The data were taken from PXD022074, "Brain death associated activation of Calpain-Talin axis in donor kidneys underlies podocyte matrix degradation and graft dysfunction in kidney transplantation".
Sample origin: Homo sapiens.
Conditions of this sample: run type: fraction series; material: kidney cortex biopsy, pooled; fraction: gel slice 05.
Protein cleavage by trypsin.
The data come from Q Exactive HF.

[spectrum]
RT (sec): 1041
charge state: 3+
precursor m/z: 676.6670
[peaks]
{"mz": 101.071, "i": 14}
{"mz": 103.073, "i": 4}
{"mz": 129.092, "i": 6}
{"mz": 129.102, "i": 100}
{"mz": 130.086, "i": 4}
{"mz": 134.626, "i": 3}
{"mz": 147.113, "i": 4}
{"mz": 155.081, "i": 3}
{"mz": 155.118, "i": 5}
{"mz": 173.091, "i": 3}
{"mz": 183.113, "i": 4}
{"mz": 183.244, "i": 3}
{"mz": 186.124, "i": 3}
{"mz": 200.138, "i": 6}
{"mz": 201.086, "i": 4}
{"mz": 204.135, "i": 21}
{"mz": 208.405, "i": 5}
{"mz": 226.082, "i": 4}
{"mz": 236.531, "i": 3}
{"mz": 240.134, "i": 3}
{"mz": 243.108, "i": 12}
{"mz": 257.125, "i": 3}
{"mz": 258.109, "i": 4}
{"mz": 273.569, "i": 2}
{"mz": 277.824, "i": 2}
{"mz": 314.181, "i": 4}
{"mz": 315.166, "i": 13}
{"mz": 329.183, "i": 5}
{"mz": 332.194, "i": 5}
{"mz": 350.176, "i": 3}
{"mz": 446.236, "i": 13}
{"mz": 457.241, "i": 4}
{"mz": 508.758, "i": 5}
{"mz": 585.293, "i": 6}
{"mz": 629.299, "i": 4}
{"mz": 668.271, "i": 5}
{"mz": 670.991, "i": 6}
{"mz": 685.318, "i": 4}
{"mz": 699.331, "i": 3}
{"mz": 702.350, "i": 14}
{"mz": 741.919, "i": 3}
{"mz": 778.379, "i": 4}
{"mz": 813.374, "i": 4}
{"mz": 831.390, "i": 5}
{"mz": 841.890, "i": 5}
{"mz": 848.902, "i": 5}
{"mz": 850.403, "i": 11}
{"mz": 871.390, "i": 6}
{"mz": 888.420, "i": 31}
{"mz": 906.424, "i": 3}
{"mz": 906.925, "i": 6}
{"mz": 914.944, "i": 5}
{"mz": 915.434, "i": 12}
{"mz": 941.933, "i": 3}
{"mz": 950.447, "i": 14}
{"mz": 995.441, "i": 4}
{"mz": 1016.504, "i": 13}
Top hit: KAEGAQNQGQKGEGAQNQGK (prob. 99%)
PTMs: none
Cleavages seen: 14 of 19
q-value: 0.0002
Measured neutral mass: 2026.979 Da
Stretches of unproven order: G4-A5, Q8-Q10, G14-Q16
Fragment assignments: 101.071 [Q immonium]; 129.102 [y1-H2O]; 130.086 [y1-NH3]; 147.113 [y1]; 173.091 [AE-CO internal]; 183.113 [b2-NH3]; 186.124 [y2-H2O]; 200.138 [b2]; 201.086 [AE internal]; 204.135 [y2]; 243.108 [QN internal]; 257.125 [GAQ internal]; 258.109 [AEG internal]; 314.181 [y3-H2O]; 315.166 [y3-NH3]; 329.183 [b3]; 332.194 [y3]; 350.176 [b7++]; 446.236 [y4]; 457.241 [b5]; 508.758 [y10++]; 585.293 [b6]; 670.991 [precursor-NH3+++]; 685.318 [y7-NH3]; 699.331 [b7]; 702.350 [y7]; 813.374 [y8-H2O]; 831.390 [y8]; 841.890 [y17-NH3++]; 848.902 [b17++]; 850.403 [y17++]; 871.390 [y9-NH3]; 888.420 [y9]; 906.424 [y18-NH3++]; 906.925 [y18-NH3++ M+1]; 914.944 [y18++]; 941.933 [y19-NH3++]; 950.447 [y19++]; 995.441 [b10-NH3]; 1016.504 [y10]